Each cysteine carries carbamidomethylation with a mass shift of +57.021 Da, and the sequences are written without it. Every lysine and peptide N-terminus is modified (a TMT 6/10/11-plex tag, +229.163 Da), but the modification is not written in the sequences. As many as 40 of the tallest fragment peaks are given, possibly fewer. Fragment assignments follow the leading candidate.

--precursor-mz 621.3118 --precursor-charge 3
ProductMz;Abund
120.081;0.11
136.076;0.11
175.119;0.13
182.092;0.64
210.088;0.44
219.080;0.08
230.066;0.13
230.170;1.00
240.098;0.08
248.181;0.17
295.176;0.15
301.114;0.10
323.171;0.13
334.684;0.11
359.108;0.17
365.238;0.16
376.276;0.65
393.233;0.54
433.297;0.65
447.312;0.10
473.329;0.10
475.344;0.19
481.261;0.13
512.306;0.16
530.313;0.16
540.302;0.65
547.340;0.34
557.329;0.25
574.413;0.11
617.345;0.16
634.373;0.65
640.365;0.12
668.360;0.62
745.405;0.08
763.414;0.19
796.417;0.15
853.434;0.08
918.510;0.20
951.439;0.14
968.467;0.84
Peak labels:
mz,ion
376.276,y1 +K
433.297,y2 +G
547.340,y3 +N
634.373,y4 +S
763.414,y5 +E
393.233,b1 +Y
540.302,b2 +F
668.360,b3 +Q
796.417,b4 +Q
853.434,b5 +G
968.467,b6 +D
530.313,y3-NH3
617.345,y4-NH3
745.405,y5-H2O
951.439,b6-NH3
365.238,a1
512.306,a2
640.365,a3
301.114,int QGD
120.081,imm(F)
136.076,imm(Y)
230.170,tag ion
Proposed sequence: YFQQGDMESNGK - near certain
Chemical formula: C75[13C]8H126N18[15N]2O26S; Monoisotopic mass: 1860.9082 Da; Precursor error: +2.9 ppm; Intensity explained: 70%; Cleavages seen: 11 of 11; Source protein: Glucose-6-phosphate isomerase (GPI, P06744); Location: 351-362; Termini: one end was not made by the enzyme

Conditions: Organism: Homo sapiens. Sample details: material: lung tissue; clinical group: never-smoker lung adenocarcinoma without EGFR or ALK alteration; extract: tryptic peptides, high-pH reversed-phase fraction, global proteome; fraction: 10. Protease for the digest: trypsin. Instrument: Q Exactive; fragmentation: HCD.